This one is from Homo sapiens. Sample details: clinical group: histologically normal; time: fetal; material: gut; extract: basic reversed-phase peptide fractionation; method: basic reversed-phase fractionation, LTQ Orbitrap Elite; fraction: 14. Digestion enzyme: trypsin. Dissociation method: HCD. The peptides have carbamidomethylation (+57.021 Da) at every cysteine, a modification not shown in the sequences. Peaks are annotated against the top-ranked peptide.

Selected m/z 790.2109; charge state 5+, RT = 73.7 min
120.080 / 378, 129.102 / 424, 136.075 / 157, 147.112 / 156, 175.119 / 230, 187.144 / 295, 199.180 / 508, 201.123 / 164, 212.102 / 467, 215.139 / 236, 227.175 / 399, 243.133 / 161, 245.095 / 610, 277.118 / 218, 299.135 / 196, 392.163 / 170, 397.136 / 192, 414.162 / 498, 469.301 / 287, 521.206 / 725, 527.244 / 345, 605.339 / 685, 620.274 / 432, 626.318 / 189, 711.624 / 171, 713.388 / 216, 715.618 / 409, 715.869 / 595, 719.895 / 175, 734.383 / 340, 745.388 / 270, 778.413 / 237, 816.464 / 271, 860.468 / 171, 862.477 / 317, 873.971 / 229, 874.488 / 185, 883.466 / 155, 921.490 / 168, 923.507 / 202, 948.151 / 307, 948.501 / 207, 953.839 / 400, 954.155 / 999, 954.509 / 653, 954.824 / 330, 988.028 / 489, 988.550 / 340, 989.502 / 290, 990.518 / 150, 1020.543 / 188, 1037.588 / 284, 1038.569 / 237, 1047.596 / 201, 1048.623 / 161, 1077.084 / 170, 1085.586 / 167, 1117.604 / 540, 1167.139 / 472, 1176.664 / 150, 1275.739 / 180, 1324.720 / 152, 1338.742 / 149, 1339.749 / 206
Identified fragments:
175.119 y1
605.339 y5
734.383 y6
862.477 y7
1047.596 y9
816.464 y14 2+
873.971 y15 2+
923.507 y16 2+
988.028 y17 2+
745.388 y19 3+
778.413 y20 3+
883.466 y23 3+
227.175 b2
469.301 b4
713.388 b6
860.468 b7
989.502 b8
199.180 a2
299.135 internal-PNS
392.163 internal-PM[+15.9949]F
414.162 internal-PNSD
521.206 internal-EPM[+15.9949]F
527.244 internal-PNSDI
620.274 internal-PM[+15.9949]FEV
626.318 internal-PNSDIV
120.080 Imm-F
136.075 Imm-Y
Sequence: LLLEPM[+15.9949]FEVPNSDIVCVEVDKEVVEGKKEPGYIR
Match confidence: 99%
Calculated mass: 3946.0108 Da; Error: +1.9 ppm; Explained intensity: 44%; Cleavages seen: 17 of 33; Source protein: ATP-dependent clpX-like chaperone, mitochondrial (CLPX, O76031); Precursor neutral mass: 3946.018 Da; Residues whose order the peaks leave open: L3-E4, P5-M6, V9-N11, S12-I14, C16-V17, K21-E25, G26-K27, P30-I33